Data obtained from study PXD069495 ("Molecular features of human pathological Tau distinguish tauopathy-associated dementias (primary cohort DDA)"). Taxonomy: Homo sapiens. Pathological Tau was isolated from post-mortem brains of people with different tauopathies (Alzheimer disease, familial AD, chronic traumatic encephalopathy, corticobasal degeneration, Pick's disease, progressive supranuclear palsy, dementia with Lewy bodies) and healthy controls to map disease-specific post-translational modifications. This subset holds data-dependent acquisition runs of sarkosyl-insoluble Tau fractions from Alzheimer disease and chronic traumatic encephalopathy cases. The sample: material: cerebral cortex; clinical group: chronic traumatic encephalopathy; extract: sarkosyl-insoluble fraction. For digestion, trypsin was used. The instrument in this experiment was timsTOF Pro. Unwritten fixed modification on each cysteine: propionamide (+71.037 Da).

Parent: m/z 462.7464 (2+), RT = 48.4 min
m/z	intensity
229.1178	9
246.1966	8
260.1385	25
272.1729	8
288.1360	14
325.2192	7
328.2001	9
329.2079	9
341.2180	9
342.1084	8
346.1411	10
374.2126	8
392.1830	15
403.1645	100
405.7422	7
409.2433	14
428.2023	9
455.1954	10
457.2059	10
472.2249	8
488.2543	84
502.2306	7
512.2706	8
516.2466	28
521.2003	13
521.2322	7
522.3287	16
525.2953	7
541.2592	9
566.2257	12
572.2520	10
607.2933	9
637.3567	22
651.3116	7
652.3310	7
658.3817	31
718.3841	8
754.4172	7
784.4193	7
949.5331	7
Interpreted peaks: 409.2433 = y3 +YVK | 522.3287 = y4 +I | 637.3567 = y5 +D | 784.4193 = y6 +F | 288.1360 = b3 +GT(-18.01)F | 403.1645 = b4 +D | 516.2466 = b5 +I | 260.1385 = a3 | 488.2543 = a5 | 346.1411 = int T(-18.01)FD | 392.1830 = int DIY
Match: GT(-18.01)FDIYVK
Match confidence: good
Modified residues: dehydration on T2 | Formula: C45H65N9O12 | Precursor error: +3.2 ppm | Bonds covered: 4 of 7 | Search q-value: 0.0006 | Protein match: cAMP-dependent protein kinase type II-beta regulatory subunit (PRKAR2B, P31323) | Location: 197-204 | Taxon: Homo sapiens | Precursor neutral mass: 923.478 Da | Order taken from the database: G1-T2, Y6-K8